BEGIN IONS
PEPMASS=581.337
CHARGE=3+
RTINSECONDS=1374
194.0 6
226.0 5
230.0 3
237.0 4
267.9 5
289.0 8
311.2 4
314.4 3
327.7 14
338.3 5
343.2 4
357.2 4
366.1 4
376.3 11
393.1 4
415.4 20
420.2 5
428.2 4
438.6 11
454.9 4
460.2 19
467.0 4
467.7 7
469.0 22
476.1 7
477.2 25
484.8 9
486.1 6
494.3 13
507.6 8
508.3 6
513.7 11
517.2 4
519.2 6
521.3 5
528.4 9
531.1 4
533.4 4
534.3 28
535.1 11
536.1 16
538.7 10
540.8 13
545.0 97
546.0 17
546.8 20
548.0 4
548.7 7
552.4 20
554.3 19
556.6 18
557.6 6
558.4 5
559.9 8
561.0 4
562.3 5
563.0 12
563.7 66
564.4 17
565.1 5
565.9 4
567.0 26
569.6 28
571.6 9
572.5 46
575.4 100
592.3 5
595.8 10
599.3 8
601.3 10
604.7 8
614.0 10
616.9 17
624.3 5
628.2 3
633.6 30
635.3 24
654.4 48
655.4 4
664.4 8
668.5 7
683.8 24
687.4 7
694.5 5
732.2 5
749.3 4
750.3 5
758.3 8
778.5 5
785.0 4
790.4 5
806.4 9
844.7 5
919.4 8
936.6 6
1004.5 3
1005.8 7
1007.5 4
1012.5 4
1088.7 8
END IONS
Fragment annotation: b5(2+) = 327.7 | y1 = 376.3 | b2 = 415.4 | b9(2+) = 469.0 | y2 = 477.2 | b3-18 = 494.3 | y3 = 534.3 | y3+i = 535.1 | y10(2+) = 545.0 | b11(2+) = 554.3 | p-18(3+) = 575.4 | b12-18(2+) = 595.8 | b13(2+) = 633.6 | y4 = 635.3 | b5 = 654.4 | b5+i = 655.4 | y13(2+) = 664.4 | b14(2+) = 683.8 | y5 = 749.3 | y6 = 806.4 | b9 = 936.6 | y10 = 1088.7
What it could be: {"GK[+229.1629]PAAPGGAGNTGTK[+229.1629]": "99%"}
PTMs: a TMT 6/10/11-plex tag on K2 and a TMT 6/10/11-plex tag on K15
Monoisotopic mass: 1740.9888 Da
Backbone bonds with an ion: 8 of 14
Source protein: Cytoskeleton-associated protein 5 (CKAP5, Q14008)
Species: Homo sapiens
Residues the ladder does not order: G1-K2, P3-A5, P6-A9

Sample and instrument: The analysed material came from Homo sapiens. Conditions of this sample: strain: SH-SY5Y; material: cell lysate; extract: streptavidin enrichment of probe-labelled proteins. The proteins had been digested by trypsin. Tandem mass spectra were obtained on Orbitrap Fusion Lumos by means of CID fragmentation. Fragment m/z values are accurate only to about 0.5.